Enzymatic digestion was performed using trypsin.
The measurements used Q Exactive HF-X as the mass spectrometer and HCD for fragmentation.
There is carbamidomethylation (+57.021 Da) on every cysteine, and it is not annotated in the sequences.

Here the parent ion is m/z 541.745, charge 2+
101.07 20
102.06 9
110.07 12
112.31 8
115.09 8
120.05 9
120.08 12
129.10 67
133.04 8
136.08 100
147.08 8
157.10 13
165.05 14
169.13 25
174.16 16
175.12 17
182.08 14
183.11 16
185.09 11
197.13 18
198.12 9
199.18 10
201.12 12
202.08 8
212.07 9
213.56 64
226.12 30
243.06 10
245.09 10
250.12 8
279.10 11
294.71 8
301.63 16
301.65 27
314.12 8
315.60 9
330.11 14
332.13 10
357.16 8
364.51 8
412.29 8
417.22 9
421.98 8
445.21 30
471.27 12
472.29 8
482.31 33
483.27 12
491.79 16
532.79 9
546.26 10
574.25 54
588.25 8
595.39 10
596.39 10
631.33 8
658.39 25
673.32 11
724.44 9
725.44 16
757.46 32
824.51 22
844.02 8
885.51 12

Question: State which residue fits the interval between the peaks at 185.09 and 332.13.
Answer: They sit 147.04 apart, and that matches methionine (M) with oxidation (residue mass 147.04).

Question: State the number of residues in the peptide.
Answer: The peptide is 9 residues long.

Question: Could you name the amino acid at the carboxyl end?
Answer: Tyrosine, i.e. Y.

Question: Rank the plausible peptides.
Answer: SPM(ox)IEVNNY
Posterior probability: 0.95

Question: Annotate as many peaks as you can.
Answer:
102.06,immonium E
136.08,immonium Y
157.10,a2
182.08,y1
185.09,b2
279.10,y2-NH3
314.12,b3-H2O
332.13,b3
417.22,a4
445.21,b4
546.26,a5
574.25,b5
673.32,b6

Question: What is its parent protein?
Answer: IZUMO1 receptor, JUNO L homeolog precursor (izumo1r.L, Q6GPF7), residues 61 to 69; number of other genes with the same peptide: 2.

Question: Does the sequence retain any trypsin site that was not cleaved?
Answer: Zero.